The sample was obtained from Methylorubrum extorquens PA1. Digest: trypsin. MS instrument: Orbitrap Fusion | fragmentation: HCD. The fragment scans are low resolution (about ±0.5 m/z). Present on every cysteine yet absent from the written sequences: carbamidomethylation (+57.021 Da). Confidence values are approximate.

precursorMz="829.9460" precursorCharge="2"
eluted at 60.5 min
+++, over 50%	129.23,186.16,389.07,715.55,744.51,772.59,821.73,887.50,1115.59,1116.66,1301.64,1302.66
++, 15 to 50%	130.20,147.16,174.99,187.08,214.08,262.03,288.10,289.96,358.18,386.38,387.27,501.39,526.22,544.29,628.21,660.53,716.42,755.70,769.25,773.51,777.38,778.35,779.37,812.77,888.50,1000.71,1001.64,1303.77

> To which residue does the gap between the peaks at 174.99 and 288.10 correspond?
Measured gap 113.11 versus residue mass 113.08: a match to leucine or isoleucine (L/I).

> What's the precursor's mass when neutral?
That works out to 1657.877 Da: (m/z − 1.00728) × 2.

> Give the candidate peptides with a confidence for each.
TAGKWDLDGSQLVIR (99%)

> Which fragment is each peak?
174.99 -> y1+, 288.10 -> y2+, 715.55 -> y6+, 772.59 -> y7+, 1000.71 -> y9+, 1115.59 -> y10+, 1301.64 -> y11+, 358.18 -> b4+, 544.29 -> b5+, 526.22 -> b5-H2O+, 628.21 -> y5+ or b12-H2O++, 887.50 -> y8+ or b8+, 716.42 -> y6+ M+1, 773.51 -> y7+ M+1, 1001.64 -> y9+ M+1

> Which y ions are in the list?
y1, y2, y6, y7, y9, y10 and y11.

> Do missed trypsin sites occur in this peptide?
1 altogether: after K4.